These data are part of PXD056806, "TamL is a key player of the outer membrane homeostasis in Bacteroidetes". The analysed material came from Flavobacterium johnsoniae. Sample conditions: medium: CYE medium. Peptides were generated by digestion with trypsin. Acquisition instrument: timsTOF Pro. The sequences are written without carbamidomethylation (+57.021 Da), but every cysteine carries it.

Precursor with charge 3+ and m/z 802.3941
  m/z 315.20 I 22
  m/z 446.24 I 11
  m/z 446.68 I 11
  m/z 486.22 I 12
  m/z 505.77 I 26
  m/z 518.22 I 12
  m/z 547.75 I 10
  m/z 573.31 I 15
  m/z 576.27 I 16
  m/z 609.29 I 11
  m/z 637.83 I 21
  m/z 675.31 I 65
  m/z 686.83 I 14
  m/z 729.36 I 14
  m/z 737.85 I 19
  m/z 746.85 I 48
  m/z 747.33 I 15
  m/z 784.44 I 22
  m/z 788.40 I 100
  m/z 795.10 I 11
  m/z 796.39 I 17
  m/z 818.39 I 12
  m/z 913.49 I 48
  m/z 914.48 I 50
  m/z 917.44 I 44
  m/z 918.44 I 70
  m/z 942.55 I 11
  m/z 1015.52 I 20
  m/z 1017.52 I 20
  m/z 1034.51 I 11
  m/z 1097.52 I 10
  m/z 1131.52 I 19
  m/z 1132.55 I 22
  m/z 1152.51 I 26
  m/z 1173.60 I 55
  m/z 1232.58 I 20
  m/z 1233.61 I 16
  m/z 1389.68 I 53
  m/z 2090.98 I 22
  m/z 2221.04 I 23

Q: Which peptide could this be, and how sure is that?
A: LAGDKWLEPYTDVEIDNMPAK (99%)

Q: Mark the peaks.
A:
* 315.20 = y3
* 446.24 = y4
* 505.77 = b9^2
* 637.83 = b11^2
* 675.31 = y6
* 686.83 = b12-NH3^2
* 737.85 = y13-H2O^2
* 746.85 = y13^2
* 784.44 = b7
* 788.40 = y7
* 796.39 = p-H2O^3
* 913.49 = b8
* 917.44 = y8
* 1131.52 = y10
* 1173.60 = b10
* 1232.58 = y11
* 1389.68 = b12
* 2090.98 = b18
* 2221.04 = y19

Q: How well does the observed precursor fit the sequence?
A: Using the theoretical m/z of 802.3946, one obtains an error of -0.7 ppm.

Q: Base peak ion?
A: m/z 788.40 represents y7, namely the last 7 residues (IDNMPAK), charge 1+.

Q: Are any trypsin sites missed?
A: 1, namely after K5.